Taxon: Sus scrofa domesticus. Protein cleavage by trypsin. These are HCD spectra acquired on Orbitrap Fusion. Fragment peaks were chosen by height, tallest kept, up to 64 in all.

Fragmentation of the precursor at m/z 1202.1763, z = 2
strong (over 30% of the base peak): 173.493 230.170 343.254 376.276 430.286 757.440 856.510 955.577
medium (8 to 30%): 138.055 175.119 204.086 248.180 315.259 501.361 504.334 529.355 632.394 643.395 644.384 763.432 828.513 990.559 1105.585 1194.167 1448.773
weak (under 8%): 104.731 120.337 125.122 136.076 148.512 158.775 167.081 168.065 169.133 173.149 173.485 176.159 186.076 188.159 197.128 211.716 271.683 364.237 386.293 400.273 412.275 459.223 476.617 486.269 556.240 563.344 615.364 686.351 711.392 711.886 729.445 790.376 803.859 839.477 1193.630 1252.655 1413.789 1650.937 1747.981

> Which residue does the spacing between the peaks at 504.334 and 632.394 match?
Gap: 128.060 | Match: glutamine (Q) | Residue mass: 128.059

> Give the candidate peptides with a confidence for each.
[TMT6plex]-ISVNNVVPVFDNLMQQK[TMT6plex] 0.99

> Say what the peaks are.
169.133,internal VP-CO
197.128,internal VP
230.170,tag ion
315.259,a1+
343.254,b1+
376.276,y1+
412.275,b2-H2O+
430.286,b2+
459.223,internal PVFD
501.361,a3+
504.334,y2+
529.355,b3+
615.364,y3-NH3+
632.394,y3+
643.395,b4+
686.351,internal PVFDNL
729.445,a5+
757.440,b5+
763.432,y4+
828.513,a6+
839.477,b6-NH3+
856.510,b6+
955.577,b7+
990.559,y6+
1105.585,y7+
1252.655,y8+
1413.789,b11+
1448.773,y10+

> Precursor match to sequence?
The theoretical m/z is 1202.1771, which gives an error of -0.7 ppm.

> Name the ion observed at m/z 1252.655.
m/z 1252.655 is identified as y8+, representing the last 8 residues (FDNLMQQK), charge 1+.